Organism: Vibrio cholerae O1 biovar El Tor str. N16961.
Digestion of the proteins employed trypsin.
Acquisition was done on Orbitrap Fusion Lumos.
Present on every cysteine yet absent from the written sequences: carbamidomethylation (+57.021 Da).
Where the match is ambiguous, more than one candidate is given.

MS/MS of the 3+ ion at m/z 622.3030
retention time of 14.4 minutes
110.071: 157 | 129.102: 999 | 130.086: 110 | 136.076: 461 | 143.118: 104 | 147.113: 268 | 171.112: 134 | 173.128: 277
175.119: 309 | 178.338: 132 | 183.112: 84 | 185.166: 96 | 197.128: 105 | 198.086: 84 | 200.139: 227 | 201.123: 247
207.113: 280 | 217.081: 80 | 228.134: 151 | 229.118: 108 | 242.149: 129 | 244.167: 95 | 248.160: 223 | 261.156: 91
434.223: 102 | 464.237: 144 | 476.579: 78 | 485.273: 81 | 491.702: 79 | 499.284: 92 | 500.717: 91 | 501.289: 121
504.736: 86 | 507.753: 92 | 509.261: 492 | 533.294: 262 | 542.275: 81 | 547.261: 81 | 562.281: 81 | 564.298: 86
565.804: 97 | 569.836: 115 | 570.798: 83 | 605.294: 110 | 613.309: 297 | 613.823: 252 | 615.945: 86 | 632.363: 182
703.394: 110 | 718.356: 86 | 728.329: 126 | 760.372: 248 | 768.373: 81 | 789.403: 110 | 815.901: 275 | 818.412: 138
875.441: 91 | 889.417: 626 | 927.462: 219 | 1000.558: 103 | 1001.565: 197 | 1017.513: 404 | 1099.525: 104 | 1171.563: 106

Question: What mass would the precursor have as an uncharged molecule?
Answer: It is 1863.887 Da, since (m/z − 1.00728) × 3 gives that value.

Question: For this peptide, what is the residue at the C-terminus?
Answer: The residue is lysine (K).

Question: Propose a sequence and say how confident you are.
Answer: YAPVKSDDNGDAVVADTK (confidence 0.99)

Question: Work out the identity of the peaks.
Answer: y1-18 = 129.102 | y1-17 = 130.086 | immonium Y = 136.076 | y1 = 147.113 | a2 = 207.113 | y2 = 248.160 | y4 = 434.223 | y5 = 533.294 | y6 = 632.363 | y7 = 703.394 | y16(2+) = 815.901 | y8 = 818.412 | y9 = 875.441

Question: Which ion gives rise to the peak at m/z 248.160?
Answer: The ion y2 accounts for m/z 248.160: the last 2 residues (TK), charge 1+.

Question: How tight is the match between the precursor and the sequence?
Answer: Theoretical m/z 622.3023; mass error +1.1 ppm.